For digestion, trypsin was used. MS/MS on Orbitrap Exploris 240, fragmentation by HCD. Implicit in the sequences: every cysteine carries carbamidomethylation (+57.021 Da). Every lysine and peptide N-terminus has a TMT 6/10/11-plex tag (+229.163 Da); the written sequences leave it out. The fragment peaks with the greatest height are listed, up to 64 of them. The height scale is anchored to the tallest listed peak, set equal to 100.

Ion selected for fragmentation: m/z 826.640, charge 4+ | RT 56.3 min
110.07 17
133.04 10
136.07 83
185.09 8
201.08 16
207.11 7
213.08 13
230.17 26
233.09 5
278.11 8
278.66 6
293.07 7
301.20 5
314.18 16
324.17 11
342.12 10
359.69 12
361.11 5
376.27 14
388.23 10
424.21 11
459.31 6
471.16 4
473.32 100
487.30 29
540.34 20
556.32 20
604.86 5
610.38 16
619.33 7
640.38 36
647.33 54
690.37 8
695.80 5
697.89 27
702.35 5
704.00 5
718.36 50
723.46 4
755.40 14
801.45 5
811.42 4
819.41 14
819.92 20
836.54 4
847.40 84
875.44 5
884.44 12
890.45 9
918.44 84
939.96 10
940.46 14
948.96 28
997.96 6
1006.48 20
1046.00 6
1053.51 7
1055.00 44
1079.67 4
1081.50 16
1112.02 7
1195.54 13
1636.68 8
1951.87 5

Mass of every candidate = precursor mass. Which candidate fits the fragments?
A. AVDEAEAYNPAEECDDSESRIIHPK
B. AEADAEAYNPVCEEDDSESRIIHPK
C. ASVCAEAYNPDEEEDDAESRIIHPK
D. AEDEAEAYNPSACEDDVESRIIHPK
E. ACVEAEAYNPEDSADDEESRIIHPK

C; ASVCAEAYNPDEEEDDAESRIIHPK. The b and y ion matches total 9 for A, 9 for B, 26 for C, 9 for D and 10 for E.

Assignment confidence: 0.99
Peak assignments: H immonium (110.07) | C(cam) immonium (133.04) | Y immonium (136.07) | PD-CO internal (185.09) | AE internal (201.08) | PD internal (213.08) | tag ion (230.17) | YN internal (278.11) | b1 (301.20) | PDE internal (342.12) | CAE internal (361.11) | y1 (376.27) | b2 (388.23) | a3 (459.31) | PDEE internal (471.16) | y2 (473.32) | b3 (487.30) | y7++ (540.34) | y8++ (604.86) | y3 (610.38) | a4 (619.33) | y9++ (640.38) | b4 (647.33) | a5 (690.37) | y10++ (697.89) | b5 (718.36) | y4 (723.46) | y11++ (755.40) | y12-NH3++ (811.42) | a6 (819.41) | y12++ (819.92) | y5 (836.54) | b6 (847.40) | y13-H2O++ (875.44) | y13++ (884.44) | a7 (890.45) | b7 (918.44) | y14-H2O++ (939.96) | y14-NH3++ (940.46) | y14++ (948.96) | y15-NH3++ (997.96) | y15++ (1006.48) | y16-H2O++ (1046.00) | a8 (1053.51) | y16++ (1055.00) | y7 (1079.67) | b8 (1081.50) | y17++ (1112.02) | b9 (1195.54)